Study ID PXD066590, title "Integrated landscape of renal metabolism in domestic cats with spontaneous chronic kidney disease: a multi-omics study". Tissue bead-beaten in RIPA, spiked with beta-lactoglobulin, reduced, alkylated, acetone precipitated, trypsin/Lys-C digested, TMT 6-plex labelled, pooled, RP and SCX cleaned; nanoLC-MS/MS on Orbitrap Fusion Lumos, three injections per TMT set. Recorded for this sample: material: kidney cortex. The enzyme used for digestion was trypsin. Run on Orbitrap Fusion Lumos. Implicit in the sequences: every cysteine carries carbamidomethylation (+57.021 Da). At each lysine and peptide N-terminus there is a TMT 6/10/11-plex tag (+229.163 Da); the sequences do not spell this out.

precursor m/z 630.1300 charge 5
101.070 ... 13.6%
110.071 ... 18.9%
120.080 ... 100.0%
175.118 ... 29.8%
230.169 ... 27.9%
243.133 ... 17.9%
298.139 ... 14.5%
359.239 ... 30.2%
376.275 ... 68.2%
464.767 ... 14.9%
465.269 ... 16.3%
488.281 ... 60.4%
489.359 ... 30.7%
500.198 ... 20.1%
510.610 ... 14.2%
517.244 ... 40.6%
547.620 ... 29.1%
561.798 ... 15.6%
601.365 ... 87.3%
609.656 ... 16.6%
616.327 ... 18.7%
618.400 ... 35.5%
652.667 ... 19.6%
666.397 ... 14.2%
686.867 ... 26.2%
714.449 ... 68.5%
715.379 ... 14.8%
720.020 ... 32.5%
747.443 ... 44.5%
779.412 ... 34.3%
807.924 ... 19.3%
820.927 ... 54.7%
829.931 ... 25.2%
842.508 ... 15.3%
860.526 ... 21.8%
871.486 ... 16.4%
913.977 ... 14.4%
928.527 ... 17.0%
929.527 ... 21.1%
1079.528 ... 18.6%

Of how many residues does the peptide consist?
The peptide has 25 residues.

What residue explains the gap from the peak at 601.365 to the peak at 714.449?
The residue mass of leucine or isoleucine (L/I) is 113.084, which matches the gap of 113.084.

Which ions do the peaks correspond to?
- y1, 175.118
- y3, 359.239
- y4, 488.281
- y5, 601.365
- y6, 714.449
- y7, 842.508
- b5, 871.486
- b7²⁺, 561.798
- b9²⁺, 686.867
- b10²⁺, 715.379
- b11²⁺, 779.412
- b12²⁺, 829.931
- b14²⁺, 913.977
- b14³⁺, 609.656
- b15³⁺, 652.667
- b17²⁺, 1079.528
- b17³⁺, 720.020
- b12-H2O²⁺, 820.927
- internal-LE, 243.133
- internal-PAE, 298.139
- internal-PAESD, 500.198
- immonium Q, 101.070
- immonium H, 110.071
- immonium F, 120.080
- whole tag, 230.169

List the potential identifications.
{"IVEYHHNHIGQTPAESDFQLLEIAR": "99%"}